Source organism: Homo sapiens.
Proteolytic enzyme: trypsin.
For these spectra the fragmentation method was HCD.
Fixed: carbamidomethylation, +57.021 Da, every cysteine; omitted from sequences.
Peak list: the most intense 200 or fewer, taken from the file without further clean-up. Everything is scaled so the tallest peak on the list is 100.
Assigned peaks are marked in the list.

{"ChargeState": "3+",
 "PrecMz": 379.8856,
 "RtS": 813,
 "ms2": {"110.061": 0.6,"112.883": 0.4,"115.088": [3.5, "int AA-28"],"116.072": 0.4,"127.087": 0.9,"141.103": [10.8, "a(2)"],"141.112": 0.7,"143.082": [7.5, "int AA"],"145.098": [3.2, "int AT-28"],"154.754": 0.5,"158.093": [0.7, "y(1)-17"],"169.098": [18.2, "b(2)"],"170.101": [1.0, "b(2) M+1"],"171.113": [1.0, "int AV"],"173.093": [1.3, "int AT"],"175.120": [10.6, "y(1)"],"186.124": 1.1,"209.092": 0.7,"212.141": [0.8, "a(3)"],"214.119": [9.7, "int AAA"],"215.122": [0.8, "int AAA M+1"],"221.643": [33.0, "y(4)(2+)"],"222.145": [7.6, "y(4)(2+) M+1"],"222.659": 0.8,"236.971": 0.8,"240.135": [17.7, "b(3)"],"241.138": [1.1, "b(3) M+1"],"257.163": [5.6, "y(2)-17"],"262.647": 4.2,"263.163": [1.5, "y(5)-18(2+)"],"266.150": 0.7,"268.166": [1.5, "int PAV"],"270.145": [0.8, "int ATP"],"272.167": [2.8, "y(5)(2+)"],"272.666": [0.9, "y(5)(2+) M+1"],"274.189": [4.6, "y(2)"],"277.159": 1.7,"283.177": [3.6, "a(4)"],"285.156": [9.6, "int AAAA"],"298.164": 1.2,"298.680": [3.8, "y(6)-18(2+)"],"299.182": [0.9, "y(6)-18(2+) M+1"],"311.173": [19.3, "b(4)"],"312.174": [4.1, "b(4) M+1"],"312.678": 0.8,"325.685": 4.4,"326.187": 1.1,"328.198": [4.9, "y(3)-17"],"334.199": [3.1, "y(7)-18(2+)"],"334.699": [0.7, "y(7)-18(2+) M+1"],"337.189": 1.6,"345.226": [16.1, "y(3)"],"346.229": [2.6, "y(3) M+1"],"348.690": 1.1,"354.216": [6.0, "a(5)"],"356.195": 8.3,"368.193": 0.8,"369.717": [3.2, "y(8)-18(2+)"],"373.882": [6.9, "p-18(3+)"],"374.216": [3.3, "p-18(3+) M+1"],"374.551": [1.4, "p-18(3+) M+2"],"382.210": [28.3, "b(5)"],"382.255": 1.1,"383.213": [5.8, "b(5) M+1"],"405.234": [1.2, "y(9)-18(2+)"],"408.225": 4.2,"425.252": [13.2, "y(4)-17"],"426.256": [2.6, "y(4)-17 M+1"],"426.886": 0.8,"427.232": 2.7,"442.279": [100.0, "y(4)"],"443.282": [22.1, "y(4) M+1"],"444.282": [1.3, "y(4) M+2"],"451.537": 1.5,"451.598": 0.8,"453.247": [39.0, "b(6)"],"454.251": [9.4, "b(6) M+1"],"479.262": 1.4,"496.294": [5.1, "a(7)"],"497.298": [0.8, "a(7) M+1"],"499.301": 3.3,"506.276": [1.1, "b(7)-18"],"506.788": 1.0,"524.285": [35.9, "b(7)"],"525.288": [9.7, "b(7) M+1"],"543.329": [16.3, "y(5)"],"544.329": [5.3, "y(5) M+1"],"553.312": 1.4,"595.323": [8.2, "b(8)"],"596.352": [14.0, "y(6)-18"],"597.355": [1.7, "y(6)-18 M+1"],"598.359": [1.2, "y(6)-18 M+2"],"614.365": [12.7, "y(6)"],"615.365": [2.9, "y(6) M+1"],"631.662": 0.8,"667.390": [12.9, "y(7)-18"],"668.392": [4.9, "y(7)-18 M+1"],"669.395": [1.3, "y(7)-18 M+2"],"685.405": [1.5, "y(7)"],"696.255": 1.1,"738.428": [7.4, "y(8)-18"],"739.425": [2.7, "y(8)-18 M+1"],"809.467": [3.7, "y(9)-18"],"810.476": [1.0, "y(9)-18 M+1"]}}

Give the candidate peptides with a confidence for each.
PAAAAAAATPAVR (firm, 99%)

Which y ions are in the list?
y1, y2, y3, y4, y5, y6 and y7.

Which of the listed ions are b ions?
b2, b3, b4, b5, b6, b7 and b8.

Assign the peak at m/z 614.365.
The signal at m/z 614.365 is annotated y(6): the last 6 residues (ATPAVR), charge 1+.